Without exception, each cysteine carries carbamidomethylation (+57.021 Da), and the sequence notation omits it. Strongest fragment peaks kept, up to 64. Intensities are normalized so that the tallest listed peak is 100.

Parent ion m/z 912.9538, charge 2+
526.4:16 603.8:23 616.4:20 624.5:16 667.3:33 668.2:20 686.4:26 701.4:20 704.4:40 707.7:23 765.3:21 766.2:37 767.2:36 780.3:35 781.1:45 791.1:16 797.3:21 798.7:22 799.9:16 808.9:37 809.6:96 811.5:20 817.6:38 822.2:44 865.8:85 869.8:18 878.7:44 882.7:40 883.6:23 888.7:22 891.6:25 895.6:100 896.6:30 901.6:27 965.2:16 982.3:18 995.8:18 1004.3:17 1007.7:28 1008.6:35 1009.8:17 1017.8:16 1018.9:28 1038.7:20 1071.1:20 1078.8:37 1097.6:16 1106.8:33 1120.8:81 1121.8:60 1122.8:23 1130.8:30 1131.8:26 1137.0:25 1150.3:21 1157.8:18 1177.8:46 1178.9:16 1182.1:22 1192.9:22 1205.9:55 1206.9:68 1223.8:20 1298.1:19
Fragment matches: 704.4 [y6] | 817.6 [y7] | 888.7 [y8] | 1130.8 [y10] | 869.8 [y15²⁺] | 1008.6 [b9] | 1009.8 [b9+i] | 1131.8 [y10+i]
Sequence: SYESDILEALYTDLGK(+8.01)
Estimated confidence: low
Observed mass: 1823.893 Da

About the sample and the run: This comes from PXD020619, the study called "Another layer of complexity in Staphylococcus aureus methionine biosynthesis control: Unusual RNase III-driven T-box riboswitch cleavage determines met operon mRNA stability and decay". The sample was obtained from Staphylococcus aureus subsp. aureus str. Newman. The enzyme used for digestion was trypsin. Fragmentation mode: CID. Fragment tolerance: 0.5 m/z.